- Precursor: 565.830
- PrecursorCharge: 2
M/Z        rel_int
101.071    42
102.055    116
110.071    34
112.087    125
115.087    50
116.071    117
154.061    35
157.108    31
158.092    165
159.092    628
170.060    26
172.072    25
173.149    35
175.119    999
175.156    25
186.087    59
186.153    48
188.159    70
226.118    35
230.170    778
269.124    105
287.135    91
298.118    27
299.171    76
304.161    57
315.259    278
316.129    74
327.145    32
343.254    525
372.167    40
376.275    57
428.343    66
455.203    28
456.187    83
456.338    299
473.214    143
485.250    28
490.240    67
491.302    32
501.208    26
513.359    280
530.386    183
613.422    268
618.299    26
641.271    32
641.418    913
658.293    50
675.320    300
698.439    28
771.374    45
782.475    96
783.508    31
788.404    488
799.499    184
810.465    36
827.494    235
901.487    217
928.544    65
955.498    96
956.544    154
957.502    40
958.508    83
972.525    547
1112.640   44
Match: (+229.16)-LIGQWER
Confidence: very strong, 99%
Chemical formula: C49[13C]4H84N13[15N]O13 | Monoisotopic mass: 1129.6447 Da | Bonds covered: 6 of 6 | Species: Staphylococcus aureus | Precursor neutral mass: 1129.645 Da | Residues the ladder does not order: none
Fragment matches: y1 (175.119) | y2 (304.161) | y3 (490.240) | y4 (618.299) | y5 (675.320) | y6 (788.404) | b1 (343.254) | b2 (456.338) | b3 (513.359) | b4 (641.418) | b5 (827.494) | b6 (956.544) | y1-H2O (157.108) | y1-NH3 (158.092) | y2-NH3 (287.135) | y3-NH3 (473.214) | y5-NH3 (658.293) | y6-NH3 (771.374) | b5-NH3 (810.465) | a1 (315.259) | a2 (428.343) | a4 (613.422) | a5 (799.499) | a6 (928.544) | int. GQ (186.087) | int. WE-H2O (298.118) | int. IGQ (299.171) | int. WE (316.129) | int. GQW (372.167) | int. IGQW (485.250) | int. GQWE (501.208) | imm Q (101.071) | imm E (102.055) | imm R-NH3 (112.087) | imm W (159.092) | tag ion (230.170)

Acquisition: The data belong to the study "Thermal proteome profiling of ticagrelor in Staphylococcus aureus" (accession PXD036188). Taxon: Staphylococcus aureus. Conditions of this sample: tmt mix: ticagrelor doses and temperatures (2D thermal proteome profiling). Digest: trypsin. MS used: Q Exactive.